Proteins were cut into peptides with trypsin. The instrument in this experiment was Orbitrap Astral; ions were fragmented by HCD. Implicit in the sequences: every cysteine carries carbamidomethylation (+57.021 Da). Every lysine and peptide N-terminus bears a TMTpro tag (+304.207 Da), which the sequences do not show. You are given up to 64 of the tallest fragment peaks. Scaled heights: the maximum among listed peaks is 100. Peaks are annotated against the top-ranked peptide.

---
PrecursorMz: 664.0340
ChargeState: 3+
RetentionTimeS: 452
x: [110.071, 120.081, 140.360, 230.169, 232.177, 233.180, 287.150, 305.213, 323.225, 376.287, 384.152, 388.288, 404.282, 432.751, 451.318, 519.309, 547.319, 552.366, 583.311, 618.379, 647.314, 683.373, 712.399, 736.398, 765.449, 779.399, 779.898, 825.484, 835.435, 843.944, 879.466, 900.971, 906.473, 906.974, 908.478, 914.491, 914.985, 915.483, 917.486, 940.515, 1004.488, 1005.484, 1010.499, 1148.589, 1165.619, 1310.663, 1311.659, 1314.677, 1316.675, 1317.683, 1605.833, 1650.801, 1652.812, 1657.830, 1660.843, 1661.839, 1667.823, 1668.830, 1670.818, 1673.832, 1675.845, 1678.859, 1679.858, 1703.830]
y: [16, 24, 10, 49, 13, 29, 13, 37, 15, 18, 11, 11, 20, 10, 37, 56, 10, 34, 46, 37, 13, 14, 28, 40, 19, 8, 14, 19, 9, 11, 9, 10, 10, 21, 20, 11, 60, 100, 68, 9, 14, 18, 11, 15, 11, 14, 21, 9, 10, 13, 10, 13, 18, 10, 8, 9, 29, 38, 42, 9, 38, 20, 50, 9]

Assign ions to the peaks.
451.318 y1+, 552.366 y2+, 712.399 y3+, 825.484 y4+, 940.515 y5+, 736.398 y9++, 404.282 b1+, 519.309 b2+, 618.379 b3+, 765.449 b4+, 1165.619 b7+, 583.311 b7++, 1148.589 b7-NH3+, 376.287 a1+, 120.081 imm(F), 305.213 intact tag

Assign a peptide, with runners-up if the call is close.
VDVFREDLCTK
Probability: 0.99

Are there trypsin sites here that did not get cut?
Missed cleavages: 1; C-terminal to R5.